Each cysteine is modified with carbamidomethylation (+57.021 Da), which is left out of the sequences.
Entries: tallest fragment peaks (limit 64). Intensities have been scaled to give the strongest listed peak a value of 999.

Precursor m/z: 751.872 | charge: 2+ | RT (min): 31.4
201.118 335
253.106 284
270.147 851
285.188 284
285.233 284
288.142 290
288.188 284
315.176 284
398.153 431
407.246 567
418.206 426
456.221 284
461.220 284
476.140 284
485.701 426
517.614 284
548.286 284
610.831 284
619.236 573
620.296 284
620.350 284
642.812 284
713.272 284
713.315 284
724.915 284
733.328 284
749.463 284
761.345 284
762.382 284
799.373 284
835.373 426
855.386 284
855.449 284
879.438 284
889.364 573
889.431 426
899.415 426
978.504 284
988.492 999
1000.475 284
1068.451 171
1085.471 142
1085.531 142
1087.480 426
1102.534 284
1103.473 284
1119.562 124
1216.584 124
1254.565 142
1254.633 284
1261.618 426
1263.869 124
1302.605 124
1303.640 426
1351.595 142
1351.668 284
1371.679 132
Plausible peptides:
1) LSSINVENVEENR	0.90
Mods: none; Calculated monoisotopic mass: 1501.7372 Da; Explained intensity: 23%; Protein: Fructose-bisphosphate aldolase (COLO4_29810, A0A1R3HCX5); Species: Corchorus olitorius
Interpreted peaks: 201.118: b2, 270.147: b3-H2O, 418.206: y3, 642.812: y11-H2O++, 889.431: y7, 988.492: y8, 1085.471: y9-NH3, 1085.531: b10, 1102.534: y9, 1302.605: y11, 1371.679: y12-H2O

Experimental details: The sample analysed here came from Corchorus olitorius. Seedling ECM isolated by grinding, washing, CaCl2 extraction, filtration, concentration and dialysis; 1-D SDS-PAGE, Coomassie staining, in-gel trypsin digestion of bands; Eksigent nanoLC C18 on TripleTOF 6600, positive IDA mode. Conditions of this sample: strain: O-4; material: seedling. The peptides result from digestion with trypsin. The instrument in this experiment was TripleTOF 6600.